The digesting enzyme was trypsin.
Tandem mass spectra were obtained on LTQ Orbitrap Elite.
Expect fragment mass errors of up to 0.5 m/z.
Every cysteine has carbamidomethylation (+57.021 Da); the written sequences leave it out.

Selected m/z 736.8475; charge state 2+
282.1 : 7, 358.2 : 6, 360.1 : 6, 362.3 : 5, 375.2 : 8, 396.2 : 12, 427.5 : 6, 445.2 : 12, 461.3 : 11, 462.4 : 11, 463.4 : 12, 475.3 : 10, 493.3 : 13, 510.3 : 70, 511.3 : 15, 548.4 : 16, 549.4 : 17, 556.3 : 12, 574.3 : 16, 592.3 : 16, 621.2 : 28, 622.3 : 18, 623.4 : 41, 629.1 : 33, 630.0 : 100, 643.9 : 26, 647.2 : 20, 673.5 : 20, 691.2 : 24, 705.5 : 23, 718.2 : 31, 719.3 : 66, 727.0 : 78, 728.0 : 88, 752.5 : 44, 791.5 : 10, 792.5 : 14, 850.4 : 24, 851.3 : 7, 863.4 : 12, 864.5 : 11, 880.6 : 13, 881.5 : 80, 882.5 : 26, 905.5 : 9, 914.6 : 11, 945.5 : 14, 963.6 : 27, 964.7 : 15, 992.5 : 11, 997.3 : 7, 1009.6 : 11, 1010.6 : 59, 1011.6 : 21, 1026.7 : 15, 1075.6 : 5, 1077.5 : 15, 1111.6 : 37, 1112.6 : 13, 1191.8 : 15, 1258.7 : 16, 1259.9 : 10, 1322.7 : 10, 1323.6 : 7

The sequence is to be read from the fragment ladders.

Taking the precursor at m/z 736.8475 with its charge of 2+, we get a neutral mass of 1471.680 Da.

Stepping through the y ions from the C-terminus, beginning from water plus a proton (19.018):
y? 282.1: +263.1 = a gap, not read here
y? 396.2: +114.1 = N
y? 510.3: +114.1 = N
y? 623.4: +113.1 = L/I
y? 752.5: +129.1 = E
y? 881.5: +129.0 = E
y? 1010.6: +129.1 = E
y? 1111.6: +101.0 = T
y? 1258.7: +147.1 = F
Remaining mass between the last y ion and MH+: 214.0 = possibly D + V, or L/I + T

b series, read from the N-terminus, beginning at a proton (1.007):
b? 362.3: +361.3 = a gap, not read here
b? 463.4: +101.1 = T
b? 592.3: +128.9 = E
b? 850.4: +258.1 = tentatively E + E
b? 963.6: +113.2 = L/I
b? 1077.5: +113.9 = N
b? 1322.7: +245.2 = possibly M + N
Taking water and the last b ion from MH+ leaves 132.0 = a gap, not read here

b 1322.7 plus y 282.1 differs from the neutral mass plus two protons by 131.1 = M

So far the sequence reads [214.0 Da]FTEEELNNM[132.0 Da], with masses in place of the unread parts. L = Leu or Ile.

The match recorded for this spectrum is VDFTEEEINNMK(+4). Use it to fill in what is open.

Gap 214.0 -> VD (214.095)
Gap 132.0 -> K(+4) (132.120)
Whole peptide: calculated 1471.680 Da, measured 1471.680.

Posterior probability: 99%
Matched peaks: 630.0: y10^2+ | 728.0: prec-18^2+ | 881.5: y7 | 510.3: y4 | 1010.6: y8 | 752.5: y6 | 623.4: y5 | 1111.6: y9 | 963.6: b8 | 882.5: y7 M+1 | 850.4: b7 | 1011.6: y8 M+1 | 574.3: b5-18 | 592.3: b5 | 1258.7: y10 | 964.7: b8 M+1 | 511.3: y4 M+1 | 1077.5: b9 | 945.5: b8-18 | 1112.6: y9 M+1 | 493.3: y4-17 | 396.2: y3 | 445.2: b4-18 | 463.4: b4 | 556.3: y9^2+ | 1322.7: b11 | 1259.9: y10 M+1 | 851.3: b7 M+1 | 282.1: y2 | 1323.6: b11 M+1 | 362.3: b3